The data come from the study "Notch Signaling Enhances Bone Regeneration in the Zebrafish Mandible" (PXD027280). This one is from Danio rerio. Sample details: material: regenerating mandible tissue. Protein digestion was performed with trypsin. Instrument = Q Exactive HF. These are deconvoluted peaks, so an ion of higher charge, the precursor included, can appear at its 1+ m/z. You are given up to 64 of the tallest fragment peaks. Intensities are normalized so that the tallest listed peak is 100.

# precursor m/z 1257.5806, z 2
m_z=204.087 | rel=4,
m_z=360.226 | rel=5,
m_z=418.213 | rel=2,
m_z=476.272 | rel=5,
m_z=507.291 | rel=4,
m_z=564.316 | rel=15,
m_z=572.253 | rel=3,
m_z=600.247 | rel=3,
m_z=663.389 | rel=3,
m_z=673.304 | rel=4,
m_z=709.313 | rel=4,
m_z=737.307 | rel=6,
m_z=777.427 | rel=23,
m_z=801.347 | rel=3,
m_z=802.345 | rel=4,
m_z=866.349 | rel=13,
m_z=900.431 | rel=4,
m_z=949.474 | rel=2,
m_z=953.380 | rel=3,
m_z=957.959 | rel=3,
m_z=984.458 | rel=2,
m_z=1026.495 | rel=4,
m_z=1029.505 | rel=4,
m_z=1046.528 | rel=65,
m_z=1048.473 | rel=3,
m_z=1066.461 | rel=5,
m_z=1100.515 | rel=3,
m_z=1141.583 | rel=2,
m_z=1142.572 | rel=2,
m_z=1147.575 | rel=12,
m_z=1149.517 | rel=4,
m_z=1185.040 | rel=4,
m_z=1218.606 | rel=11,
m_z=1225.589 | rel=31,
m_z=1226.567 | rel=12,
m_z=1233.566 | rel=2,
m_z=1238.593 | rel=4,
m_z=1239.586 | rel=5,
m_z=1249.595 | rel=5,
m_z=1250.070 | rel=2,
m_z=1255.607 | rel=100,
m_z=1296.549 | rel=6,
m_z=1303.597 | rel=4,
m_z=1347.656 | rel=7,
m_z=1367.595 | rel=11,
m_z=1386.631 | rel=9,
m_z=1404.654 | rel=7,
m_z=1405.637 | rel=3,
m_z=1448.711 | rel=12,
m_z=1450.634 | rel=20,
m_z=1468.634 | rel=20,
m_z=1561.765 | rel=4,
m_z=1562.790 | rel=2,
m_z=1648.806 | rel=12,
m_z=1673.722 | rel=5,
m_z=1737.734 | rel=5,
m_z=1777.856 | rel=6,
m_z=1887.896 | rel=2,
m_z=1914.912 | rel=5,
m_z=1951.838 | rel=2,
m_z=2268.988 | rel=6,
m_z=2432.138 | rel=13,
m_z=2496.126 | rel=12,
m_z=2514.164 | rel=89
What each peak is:
ion	m/z
y3	360.23
y4	507.29
y5	564.32
y6	663.39
y7	777.43
y9	949.47
y10	1046.53
y11	1147.58
y12	1218.61
y13	1347.66
y14	1448.71
y15	1561.77
y16	1648.81
y17	1777.86
y18	1914.91
y18^2	957.96
y19^2	1026.50
b5	600.25
b6	737.31
b7	866.35
b8	953.38
b9	1066.46
b11	1296.55
b12	1367.60
b13	1468.63
b16	1737.73
b21	2268.99
y10-NH3	1029.51
b6-CH4SO	673.30
b7-CH4SO	802.35
b10-H2O	1149.52
b12-CH4SO	1303.60
b13-H2O	1450.63
a5	572.25
a6	709.31
p-CH4SO^2	1225.59
p	2514.16
Call: SVEM(+15.99)HHESLTEATPGDNVGFNVK
Reliability: 99%
Modified residues: oxidation on M4; Chemical formula: C106H164N30O39S; Calculated monoisotopic mass: 2513.1493 Da; Matched intensity: 66%; Backbone bonds with an ion: 17 of 22; Source protein: Elongation factor 1-alpha (eef1a, Q92005); Position in protein: 291-313; Organism: Danio rerio; Observed mass: 2513.147 Da; Residues the ladder does not order: S1-M4, G15-D16, V22-K23